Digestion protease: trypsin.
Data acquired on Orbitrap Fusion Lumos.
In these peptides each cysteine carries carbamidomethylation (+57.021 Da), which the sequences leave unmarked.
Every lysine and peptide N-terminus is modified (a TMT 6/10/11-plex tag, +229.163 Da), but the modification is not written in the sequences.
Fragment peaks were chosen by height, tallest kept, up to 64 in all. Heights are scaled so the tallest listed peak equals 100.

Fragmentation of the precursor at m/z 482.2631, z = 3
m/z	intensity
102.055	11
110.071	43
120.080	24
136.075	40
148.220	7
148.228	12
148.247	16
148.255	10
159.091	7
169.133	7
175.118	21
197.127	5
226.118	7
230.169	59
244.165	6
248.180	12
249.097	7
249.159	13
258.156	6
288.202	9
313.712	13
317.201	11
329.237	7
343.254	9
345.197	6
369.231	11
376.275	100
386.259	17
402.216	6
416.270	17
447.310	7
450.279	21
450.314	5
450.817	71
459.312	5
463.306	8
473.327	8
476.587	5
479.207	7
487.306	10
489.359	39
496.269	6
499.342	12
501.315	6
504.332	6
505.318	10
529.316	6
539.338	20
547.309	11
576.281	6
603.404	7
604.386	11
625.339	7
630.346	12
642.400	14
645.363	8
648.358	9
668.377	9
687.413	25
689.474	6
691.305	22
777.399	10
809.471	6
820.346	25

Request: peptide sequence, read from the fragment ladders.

The precursor m/z of 482.2631 at charge 3+ translates to a neutral mass of 1443.767 Da.

Reading the y ions from the C-terminus, with water plus a proton (19.018) as the start:
y1 376.275: +357.257 = K(+229.16)
y2 539.338: +163.063 = Y
y3 668.377: +129.039 = E
Delta mass, final y ion to intact peptide (MH+): 776.40 = a gap, left open

b ions: N-terminus first, starting mass one proton (1.007):
b1 317.201: +316.194 = S with the terminal +229.16
b2 416.270: +99.069 = V
b3 547.309: +131.039 = M
b4 648.358: +101.049 = T
b5 777.399: +129.041 = E
Delta (MH+ - H2O - last b): 649.37 = a gap, left open

Match: SVMTEEYK, calculated mass 1443.769 Da.

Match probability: 99%
Peak assignments: 102.06 (E immonium), 136.08 (Y immonium), 230.17 (whole tag), 317.20 (b1), 376.28 (y1), 416.27 (b2), 476.59 (precursor-NH3+++), 539.34 (y2), 547.31 (b3), 630.35 (b4-H2O), 648.36 (b4), 668.38 (y3), 777.40 (b5)